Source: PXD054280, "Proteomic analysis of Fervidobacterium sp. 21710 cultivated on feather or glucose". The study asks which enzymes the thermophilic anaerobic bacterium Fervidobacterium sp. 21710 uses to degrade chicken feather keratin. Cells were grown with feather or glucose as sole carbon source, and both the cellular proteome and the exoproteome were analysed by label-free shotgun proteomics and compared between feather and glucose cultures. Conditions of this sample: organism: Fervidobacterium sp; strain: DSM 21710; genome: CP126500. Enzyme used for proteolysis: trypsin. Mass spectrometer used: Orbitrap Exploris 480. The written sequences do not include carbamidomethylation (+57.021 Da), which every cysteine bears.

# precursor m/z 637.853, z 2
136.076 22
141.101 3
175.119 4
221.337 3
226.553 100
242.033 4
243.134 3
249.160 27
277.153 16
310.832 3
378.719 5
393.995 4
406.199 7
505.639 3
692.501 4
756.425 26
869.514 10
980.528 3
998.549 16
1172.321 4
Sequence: YLELPEELIR
Confidence: strong
Other possibilities: n/a
Intensity explained: 53%
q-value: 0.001
Order not fixed by the main ion series: Y1-L2, P5-I9
Peaks accounted for:
136.076,imm(Y)
175.119,y(1)
243.134,internal-LE
249.160,a(2)
277.153,b(2)
378.719,y(6)(2+)
406.199,b(3)
756.425,y(6)
869.514,y(7)
980.528,y(8)-18
998.549,y(8)